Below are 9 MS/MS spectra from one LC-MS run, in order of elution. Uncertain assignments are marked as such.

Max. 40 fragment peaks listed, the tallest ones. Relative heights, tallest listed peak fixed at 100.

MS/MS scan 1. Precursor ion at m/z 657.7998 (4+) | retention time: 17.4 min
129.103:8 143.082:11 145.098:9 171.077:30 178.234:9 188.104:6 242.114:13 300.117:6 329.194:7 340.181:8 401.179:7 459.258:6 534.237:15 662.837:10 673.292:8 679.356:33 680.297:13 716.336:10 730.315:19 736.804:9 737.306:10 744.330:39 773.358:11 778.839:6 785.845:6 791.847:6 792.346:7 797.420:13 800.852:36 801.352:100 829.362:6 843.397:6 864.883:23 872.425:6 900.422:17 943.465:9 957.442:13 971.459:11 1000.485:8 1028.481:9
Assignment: none found
Precursor neutral mass: 2627.170 Da

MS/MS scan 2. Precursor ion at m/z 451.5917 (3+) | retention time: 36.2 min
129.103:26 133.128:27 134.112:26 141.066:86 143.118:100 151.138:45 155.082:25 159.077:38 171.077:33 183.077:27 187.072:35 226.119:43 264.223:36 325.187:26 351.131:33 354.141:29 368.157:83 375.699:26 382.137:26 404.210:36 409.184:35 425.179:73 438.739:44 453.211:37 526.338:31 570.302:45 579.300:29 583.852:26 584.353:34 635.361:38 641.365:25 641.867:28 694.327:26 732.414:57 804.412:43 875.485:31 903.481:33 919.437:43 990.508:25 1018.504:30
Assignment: ADDGR(+6.02)PFPQVIK(+4.03) [probable]
Chemical formula: C54[13C]6H91[2H]4N17O18
Calculated monoisotopic mass: 1351.7493 Da
Error: +2.9 ppm
Matched intensity: 23%
Organism: Homo sapiens
Precursor neutral mass: 1351.753 Da
Residues the ladder does not order: G4-V10
Annotation:
  151.138 y(1)
  264.223 y(2)
  526.338 y(9)²⁺
  583.852 y(10)²⁺
  641.365 y(11)²⁺
  187.072 b(2)
  133.128 y(1)-H2O
  134.112 y(1)-NH3
  159.077 a(2)
  584.353 y(10)²⁺ M+1
  641.867 y(11)²⁺ M+1

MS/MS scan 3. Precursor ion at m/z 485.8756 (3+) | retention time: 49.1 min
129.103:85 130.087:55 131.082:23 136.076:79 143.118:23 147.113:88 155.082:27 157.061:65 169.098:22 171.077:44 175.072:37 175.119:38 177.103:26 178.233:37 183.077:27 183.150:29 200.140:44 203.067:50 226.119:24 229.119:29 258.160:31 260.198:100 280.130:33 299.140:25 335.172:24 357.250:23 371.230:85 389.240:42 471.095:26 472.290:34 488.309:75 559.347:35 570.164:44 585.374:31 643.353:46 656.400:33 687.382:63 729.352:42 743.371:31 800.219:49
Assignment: SDDEVDDPAVELK + an aluminium ion in place of three protons (+23.958 Da) (site open) [probable]
Organism: Homo sapiens
Precursor neutral mass: 1454.605 Da
Annotation:
  147.113 y(1)
  260.198 y(2)
  389.240 y(3)
  488.309 y(4)
  559.347 y(5)
  656.400 y(6)
  203.067 b(2)
  471.095 b(4)
  570.164 b(5)
  800.219 b(7)
  129.103 y(1)-H2O
  130.087 y(1)-NH3
  371.230 y(3)-H2O
  175.072 a(2)
  169.098 int(PA)
  229.119 int(VE)

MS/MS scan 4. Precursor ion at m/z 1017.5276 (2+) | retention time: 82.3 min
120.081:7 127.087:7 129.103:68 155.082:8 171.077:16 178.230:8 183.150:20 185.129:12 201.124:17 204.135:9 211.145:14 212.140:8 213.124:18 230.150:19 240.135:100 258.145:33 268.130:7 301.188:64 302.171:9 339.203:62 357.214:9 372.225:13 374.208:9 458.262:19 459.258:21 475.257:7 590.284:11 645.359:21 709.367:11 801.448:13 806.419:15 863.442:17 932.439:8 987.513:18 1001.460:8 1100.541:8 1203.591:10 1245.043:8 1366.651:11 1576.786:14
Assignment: (+57.02)-VTVTPIYTDGEGVSVSAPGK [likely]
Precursor neutral mass: 2033.041 Da
Annotation:
  204.135 y(2)
  301.188 y(3)
  372.225 y(4)
  459.258 y(5)
  645.359 y(7)
  801.448 y(9)
  987.513 y(11)
  1203.591 y(13)
  1366.651 y(14)
  1576.786 y(16)
  258.145 b(2)
  357.214 b(3)
  458.262 b(4)
  240.135 b(2)-H2O
  339.203 b(3)-H2O
  129.103 a(1)
  230.150 a(2)
  127.087 int(PG-CO)
  155.082 int(PG)
  183.150 int(PI-CO)
  201.124 int(TV)
  211.145 int(PI)
  302.171 int(TVT)
  374.208 int(PIY)
  475.257 int(TPIY)
  590.284 int(PIYTD)

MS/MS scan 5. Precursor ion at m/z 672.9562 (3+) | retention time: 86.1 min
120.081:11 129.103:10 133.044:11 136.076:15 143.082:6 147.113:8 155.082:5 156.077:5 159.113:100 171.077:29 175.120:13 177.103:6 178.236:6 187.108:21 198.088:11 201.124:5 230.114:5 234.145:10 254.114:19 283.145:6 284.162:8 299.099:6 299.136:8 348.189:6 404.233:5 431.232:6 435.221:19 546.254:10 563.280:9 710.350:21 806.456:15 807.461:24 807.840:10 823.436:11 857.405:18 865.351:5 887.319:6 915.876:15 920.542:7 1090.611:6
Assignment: SVTDC(+57.02)TSNFC(+57.02)LFQSNSK, carrying a sodium ion in place of a proton (+21.982 Da) at an undetermined site [probable]
Organism: Bos taurus
Precursor neutral mass: 2015.847 Da
Annotation:
  147.113 y(1)
  234.145 y(2)
  348.189 y(3)
  435.221 y(4)
  563.280 y(5)
  710.350 y(6)
  823.436 y(7)
  865.351 y(14)²⁺
  915.876 y(15)²⁺
  187.108 b(2)
  887.319 b(8)
  129.103 y(1)-H2O
  546.254 y(5)-NH3
  159.113 a(2)
  201.124 int(VT)
  120.081 imm. F
  133.044 imm. C(cam)

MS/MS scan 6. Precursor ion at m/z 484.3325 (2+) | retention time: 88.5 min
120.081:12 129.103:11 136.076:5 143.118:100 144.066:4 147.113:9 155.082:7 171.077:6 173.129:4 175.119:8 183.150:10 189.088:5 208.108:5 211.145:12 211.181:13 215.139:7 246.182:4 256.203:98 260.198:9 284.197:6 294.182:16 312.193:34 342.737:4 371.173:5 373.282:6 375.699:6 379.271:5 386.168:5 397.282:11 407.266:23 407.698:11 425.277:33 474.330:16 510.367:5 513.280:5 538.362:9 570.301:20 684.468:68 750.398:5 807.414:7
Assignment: (+57.02)-LIPITIIK [likely]
Precursor neutral mass: 966.650 Da
Annotation:
  147.113 y(1)
  260.198 y(2)
  373.282 y(3)
  474.330 y(4)
  684.468 y(6)
  342.737 y(6)²⁺
  284.197 b(2)
  129.103 y(1)-H2O
  143.118 a(1)
  256.203 a(2)
  183.150 int(IP-CO)
  211.145 int(IP)
  215.139 int(IT)
  294.182 int(PIT-H2O)
  312.193 int(PIT)
  425.277 int(IPIT)
  538.362 int(PITII)

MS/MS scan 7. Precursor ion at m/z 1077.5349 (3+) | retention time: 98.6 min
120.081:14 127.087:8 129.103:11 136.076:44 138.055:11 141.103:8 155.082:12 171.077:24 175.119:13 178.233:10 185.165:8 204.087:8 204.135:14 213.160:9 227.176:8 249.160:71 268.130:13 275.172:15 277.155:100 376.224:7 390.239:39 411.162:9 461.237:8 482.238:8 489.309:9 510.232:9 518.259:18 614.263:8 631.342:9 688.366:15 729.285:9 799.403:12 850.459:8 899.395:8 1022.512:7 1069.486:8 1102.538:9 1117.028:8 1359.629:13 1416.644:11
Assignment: no confident match
Precursor neutral mass: 3229.583 Da

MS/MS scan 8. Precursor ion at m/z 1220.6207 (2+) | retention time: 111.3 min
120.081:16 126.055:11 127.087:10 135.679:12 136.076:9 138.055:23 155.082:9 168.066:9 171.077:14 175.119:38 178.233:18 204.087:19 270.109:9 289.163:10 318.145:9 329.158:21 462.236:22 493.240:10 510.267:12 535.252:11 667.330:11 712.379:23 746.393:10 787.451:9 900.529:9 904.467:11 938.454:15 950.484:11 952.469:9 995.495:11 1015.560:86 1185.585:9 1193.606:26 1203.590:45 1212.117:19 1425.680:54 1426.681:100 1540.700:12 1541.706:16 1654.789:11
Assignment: (+57.02)-RDVVFLIDGSQSAGPEFQYVR [unlikely]
Precursor neutral mass: 2439.227 Da
Annotation:
  175.119 y(1)
  712.379 y(5)
  995.495 y(8)
  1425.680 y(13)
  1540.700 y(14)
  329.158 b(2)
  787.451 b(6)
  900.529 b(7)
  1015.560 b(8)
  510.267 b(4)-NH3
  1212.117 parent-NH3²⁺
  127.087 int(GP-CO)
  155.082 int(GP)
  120.081 imm. F
  136.076 imm. Y
  1541.706 y(14) M+1

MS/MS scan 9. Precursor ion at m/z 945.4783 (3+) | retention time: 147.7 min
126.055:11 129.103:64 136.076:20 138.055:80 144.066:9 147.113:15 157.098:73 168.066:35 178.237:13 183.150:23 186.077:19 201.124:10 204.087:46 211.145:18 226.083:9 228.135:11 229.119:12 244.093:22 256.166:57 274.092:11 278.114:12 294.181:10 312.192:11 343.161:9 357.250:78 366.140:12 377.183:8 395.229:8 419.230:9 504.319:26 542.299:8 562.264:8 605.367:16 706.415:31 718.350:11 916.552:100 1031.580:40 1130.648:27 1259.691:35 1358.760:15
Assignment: (+43.01)-IVYNNADGTEINEVEVDPITTFPLK [probable]
Chemical formula: C126H196N30O44
Calculated monoisotopic mass: 2833.4022 Da
Error: +3.8 ppm
Matched intensity: 75%
Organism: Homo sapiens
Precursor neutral mass: 2833.413 Da
Residues the ladder does not order: N4-A6, D7-E13, P18-I19, P23-L24
Annotation:
  147.113 y(1)
  357.250 y(3)
  504.319 y(4)
  605.367 y(5)
  706.415 y(6)
  916.552 y(8)
  1031.580 y(9)
  1130.648 y(10)
  1259.691 y(11)
  1358.760 y(12)
  157.098 b(1)
  256.166 b(2)
  419.230 b(3)
  718.350 b(6)
  294.181 y(5)-H2O²⁺
  129.103 a(1)
  183.150 int(PI-CO)
  201.124 int(EV-CO)
  211.145 int(PI)
  226.083 int(NE-H2O)
  228.135 int(IN)
  229.119 int(EV)
  244.093 int(NE)
  278.114 int(YN)
  312.192 int(PIT)
  343.161 int(NEV)
  377.183 int(VYN)
  136.076 imm. Y

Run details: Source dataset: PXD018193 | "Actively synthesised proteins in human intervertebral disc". The sample under study is from Homo sapiens. Sample details: material: annulus fibrosus; clinical group: adolescent idiopathic scoliosis (young, non-degenerated); treatment: ex vivo explant culture with heavy arginine and lysine in hypoxia (1% oxygen); time: 7 days; medium: arginine- and lysine-free alpha-MEM with 10% dialysed FBS, Arg6 and Lys4. Digestion enzyme: trypsin. Fragmentation: HCD; instrument: Orbitrap Fusion Lumos.